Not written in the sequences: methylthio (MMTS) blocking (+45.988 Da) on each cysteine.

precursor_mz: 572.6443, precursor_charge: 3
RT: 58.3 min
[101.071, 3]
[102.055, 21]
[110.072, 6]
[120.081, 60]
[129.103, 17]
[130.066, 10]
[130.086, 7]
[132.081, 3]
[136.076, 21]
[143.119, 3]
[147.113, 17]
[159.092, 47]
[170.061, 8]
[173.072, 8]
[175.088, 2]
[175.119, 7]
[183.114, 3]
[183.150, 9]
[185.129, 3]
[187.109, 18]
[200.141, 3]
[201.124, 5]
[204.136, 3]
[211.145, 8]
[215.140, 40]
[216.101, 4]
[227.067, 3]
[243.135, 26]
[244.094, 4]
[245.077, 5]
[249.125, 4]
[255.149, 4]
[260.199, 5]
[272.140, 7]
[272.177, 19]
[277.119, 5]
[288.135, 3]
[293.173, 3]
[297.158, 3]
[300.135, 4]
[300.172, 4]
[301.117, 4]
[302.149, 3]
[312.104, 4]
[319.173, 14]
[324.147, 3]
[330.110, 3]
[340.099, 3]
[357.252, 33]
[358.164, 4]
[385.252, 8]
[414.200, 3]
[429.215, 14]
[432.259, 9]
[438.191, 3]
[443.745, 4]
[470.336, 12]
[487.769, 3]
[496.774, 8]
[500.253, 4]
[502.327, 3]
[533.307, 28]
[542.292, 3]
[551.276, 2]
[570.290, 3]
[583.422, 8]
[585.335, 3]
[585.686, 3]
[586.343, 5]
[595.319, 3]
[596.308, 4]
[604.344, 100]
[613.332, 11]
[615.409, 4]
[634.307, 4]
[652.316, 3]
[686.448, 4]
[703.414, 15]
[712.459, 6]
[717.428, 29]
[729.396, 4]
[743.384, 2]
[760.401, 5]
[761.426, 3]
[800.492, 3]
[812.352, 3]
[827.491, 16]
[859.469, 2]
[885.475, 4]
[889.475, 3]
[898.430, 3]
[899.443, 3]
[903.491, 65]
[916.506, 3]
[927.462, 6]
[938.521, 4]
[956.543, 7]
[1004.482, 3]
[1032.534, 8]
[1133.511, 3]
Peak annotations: y1 +K 147.113; y2 +I 260.199; y3 +P 357.252; y4 +L 470.336; y5 +I 583.422; y6 +E 712.459; y7 +D 827.491; y8 +E 956.543; b2 +AK 200.141; b5 +NEG 500.253; b6 +L 613.332; b7 +F 760.401; b9 +ED 1004.482; b10 +E 1133.511; y1-H2O 129.103; y1-NH3 130.086; y8-H2O 938.521; b2-NH3 183.114; b3-NH3 297.158; b6-H2O 595.319; b6-NH3 596.308; b7-NH3 743.384; a6 585.335; int. NEG 301.117; int. DEI 358.164; int. NEGL 414.200; int. KNEG 429.215; immonium E 102.055; immonium F 120.081
Assignment: AKNEGLFEDEILPIK
Reliability: almost certain, 99%
Chemical formula: C78H126N18O25; Precursor mass error: -1.8 ppm; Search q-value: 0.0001; From protein: 3-ketoacyl-CoA thiolase, peroxisomal (POT1, P27796); Protein positions: 218-232; Organism: Saccharomyces cerevisiae; Precursor neutral mass: 1714.911 Da; Order taken from the database: A1-K2, N3-G5

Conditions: Sample from Saccharomyces cerevisiae. Sample conditions: material: mitochondria; method: Orbitrap Exploris 480, DDA positive mode. The digestion used trypsin.